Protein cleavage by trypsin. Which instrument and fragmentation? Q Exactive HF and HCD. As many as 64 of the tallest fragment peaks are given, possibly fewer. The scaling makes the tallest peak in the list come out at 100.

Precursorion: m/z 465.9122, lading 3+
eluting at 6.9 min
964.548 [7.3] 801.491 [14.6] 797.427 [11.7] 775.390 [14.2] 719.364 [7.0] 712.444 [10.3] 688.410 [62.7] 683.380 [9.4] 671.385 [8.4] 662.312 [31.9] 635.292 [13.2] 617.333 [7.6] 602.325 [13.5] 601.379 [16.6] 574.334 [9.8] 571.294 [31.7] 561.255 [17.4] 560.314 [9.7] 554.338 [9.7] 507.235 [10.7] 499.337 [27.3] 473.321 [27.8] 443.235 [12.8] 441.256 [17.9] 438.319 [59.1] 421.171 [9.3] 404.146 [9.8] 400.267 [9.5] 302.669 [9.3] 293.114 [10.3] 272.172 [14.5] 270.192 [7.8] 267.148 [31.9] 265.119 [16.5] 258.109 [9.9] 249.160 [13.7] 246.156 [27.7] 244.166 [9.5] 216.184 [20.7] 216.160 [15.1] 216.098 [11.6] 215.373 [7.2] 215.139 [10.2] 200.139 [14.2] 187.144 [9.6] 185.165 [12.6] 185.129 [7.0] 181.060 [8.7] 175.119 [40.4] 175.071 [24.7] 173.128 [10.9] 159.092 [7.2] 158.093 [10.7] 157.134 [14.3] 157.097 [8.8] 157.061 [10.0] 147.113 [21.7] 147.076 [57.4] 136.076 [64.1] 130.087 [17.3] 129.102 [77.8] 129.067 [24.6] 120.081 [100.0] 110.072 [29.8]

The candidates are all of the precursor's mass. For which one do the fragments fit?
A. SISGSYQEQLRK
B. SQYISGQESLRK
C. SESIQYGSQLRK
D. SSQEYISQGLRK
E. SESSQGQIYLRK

Best fit: D

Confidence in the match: 0.99
Interpreted peaks: y1-H2O = 129.102, y1-NH3 = 130.087, imm(Y) = 136.076, a2 = 147.076, y1 = 147.113, b2-H2O = 157.061, b2 = 175.071, y3-NH3^2 = 200.139, internal-QEY = 421.171, y4 = 473.321, y5 = 601.379, y10-H2O^2 = 602.325, y6-NH3 = 671.385, y6 = 688.410, y7 = 801.491, y8 = 964.548